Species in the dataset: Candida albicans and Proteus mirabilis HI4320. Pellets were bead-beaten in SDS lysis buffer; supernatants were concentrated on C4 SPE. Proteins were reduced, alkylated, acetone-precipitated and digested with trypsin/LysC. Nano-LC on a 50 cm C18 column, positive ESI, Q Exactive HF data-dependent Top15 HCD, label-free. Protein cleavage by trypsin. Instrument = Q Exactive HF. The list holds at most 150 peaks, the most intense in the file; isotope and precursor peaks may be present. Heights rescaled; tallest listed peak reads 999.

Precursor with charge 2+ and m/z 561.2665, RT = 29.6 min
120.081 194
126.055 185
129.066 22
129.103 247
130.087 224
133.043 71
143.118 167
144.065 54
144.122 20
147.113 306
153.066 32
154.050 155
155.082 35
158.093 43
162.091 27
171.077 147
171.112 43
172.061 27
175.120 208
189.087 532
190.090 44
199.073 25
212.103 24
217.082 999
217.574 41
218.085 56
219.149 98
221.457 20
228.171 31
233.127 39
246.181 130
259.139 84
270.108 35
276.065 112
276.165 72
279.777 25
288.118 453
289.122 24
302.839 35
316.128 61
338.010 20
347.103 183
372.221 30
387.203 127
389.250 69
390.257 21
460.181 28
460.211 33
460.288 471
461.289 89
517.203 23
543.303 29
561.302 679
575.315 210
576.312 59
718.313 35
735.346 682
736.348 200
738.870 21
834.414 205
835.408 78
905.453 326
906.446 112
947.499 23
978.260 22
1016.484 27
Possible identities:
1. SEAVC[Carbamidomethyl]DALTR - 99%
Mods: carbamidomethylation on C5
Elemental formula: C44H76N14O18S
Theoretical neutral mass: 1120.5183 Da
Bonds covered: 8 of 9
Source protein: tRNA sulfurtransferase (thiI, B4EU34)
Residues the ladder does not order: S1-E2
Marked peaks:
133.043 → imm C(cam)
143.118 → int(AV-CO)
144.122 → int(AV-CO) 13C
158.093 → y1-NH3
171.112 → int(AV)
175.120 → y1
189.087 → a2
190.090 → a2 13C
199.073 → b2-H2O
217.082 → b2
218.085 → b2 13C
259.139 → y2-NH3
270.108 → b3-H2O
276.065 → int(C[Carbamidomethyl]D)
276.165 → y2
288.118 → b3
289.122 → b3 13C
347.103 → int(C[Carbamidomethyl]DA)
372.221 → y3-NH3
389.250 → y3
390.257 → y3 13C
460.288 → y4
461.289 → y4 13C
575.315 → y5
718.313 → y6-NH3
735.346 → y6
736.348 → y6 13C
834.414 → y7
905.453 → y8
1016.484 → y9-H2O